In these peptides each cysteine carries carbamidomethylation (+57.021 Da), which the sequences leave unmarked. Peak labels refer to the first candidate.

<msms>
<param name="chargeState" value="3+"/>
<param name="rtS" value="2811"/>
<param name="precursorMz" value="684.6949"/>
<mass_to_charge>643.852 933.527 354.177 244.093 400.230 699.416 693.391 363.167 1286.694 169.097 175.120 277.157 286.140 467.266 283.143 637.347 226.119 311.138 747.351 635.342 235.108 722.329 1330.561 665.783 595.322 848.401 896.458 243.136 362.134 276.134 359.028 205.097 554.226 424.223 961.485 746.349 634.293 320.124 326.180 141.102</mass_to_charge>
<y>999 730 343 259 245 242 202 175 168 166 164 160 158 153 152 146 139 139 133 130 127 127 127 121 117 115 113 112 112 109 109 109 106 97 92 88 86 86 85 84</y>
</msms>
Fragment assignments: 175.120 = y1 +R, 400.230 = y4 +PGA, 699.416 = y7 +SVL, 933.527 = y9 +PH, 467.266 = y9²⁺, 595.322 = y12²⁺ +AGQ, 1286.694 = y13 +P, 643.852 = y13²⁺, 693.391 = y14²⁺ +V, 244.093 = b3 +AGD, 554.226 = b5 +FY, 635.342 = y13-NH3²⁺, 141.102 = int. PA-CO, 169.097 = int. PA, 226.119 = int. QP, 277.157 = int. YL, 283.143 = int. FY-CO, 311.138 = int. FY, 320.124 = int. GDF, 354.177 = int. PAGQ, 424.223 = int. FYL
Best hit: AGDFYLVPAGQPHSVLPGAR
Estimated probability: 90%
Mods: none
Calculated monoisotopic mass: 2051.0589 Da
Precursor error: +2.0 ppm
Share of listed intensity explained: 68%
Backbone bonds with an ion: 9 of 19
Source protein: Mannose-6-phosphate isomerase (CCNA_03259, A0A0H3CEF5)
Organism: Caulobacter vibrioides
Neutral mass: 2051.063 Da
Stretches of unproven order: A1-D3, F4-Y5, A9-Q11, P12-H13, S14-L16, P17-A19
Apparently also in the isolation window: DGLVNILGGCCGTTPDHIR/3 at m/z 685.66, with 286.140 = b3, 637.347 = y5, 896.458 = y8, 1330.561 = y12

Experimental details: Sample source (organism): Caulobacter vibrioides. Sample details: strain: NA1000 derivative; material: cells; extract: anti-FLAG co-immunoprecipitation after formaldehyde crosslinking. Peptides were generated by digestion with trypsin. MS/MS on Q Exactive Plus, fragmentation by HCD.